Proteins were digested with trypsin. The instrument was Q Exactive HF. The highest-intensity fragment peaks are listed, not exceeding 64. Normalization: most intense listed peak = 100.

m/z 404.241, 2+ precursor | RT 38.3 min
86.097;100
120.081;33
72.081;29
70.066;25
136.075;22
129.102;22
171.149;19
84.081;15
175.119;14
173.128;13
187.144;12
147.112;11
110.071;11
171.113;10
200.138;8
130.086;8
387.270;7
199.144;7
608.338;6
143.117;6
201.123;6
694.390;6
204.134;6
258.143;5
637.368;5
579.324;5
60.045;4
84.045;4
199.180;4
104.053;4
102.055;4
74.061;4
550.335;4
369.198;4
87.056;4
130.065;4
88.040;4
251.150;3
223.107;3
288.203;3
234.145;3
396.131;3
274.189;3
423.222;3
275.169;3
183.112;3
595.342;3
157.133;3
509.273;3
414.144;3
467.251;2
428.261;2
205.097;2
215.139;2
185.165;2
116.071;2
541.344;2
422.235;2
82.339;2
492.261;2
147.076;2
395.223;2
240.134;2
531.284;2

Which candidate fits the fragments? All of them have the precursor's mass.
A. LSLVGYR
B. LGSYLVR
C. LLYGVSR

Select B (LGSYLVR). The counts of b and y ions that match are 3 for A, 8 for B and 2 for C.

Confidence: fairly high
Alternatives: IGSYLVR (very low)
Interpreted peaks (top candidate): 175.119 -> y_1; 274.189 -> y_2; 387.270 -> y_3; 550.335 -> y_4; 637.368 -> y_5; 694.390 -> y_6; 171.113 -> b_2; 258.143 -> b_3; 240.134 -> b_3-18; 143.117 -> a_2; 60.045 -> imm S; 72.081 -> imm V; 86.097 -> imm L/I; 136.075 -> imm Y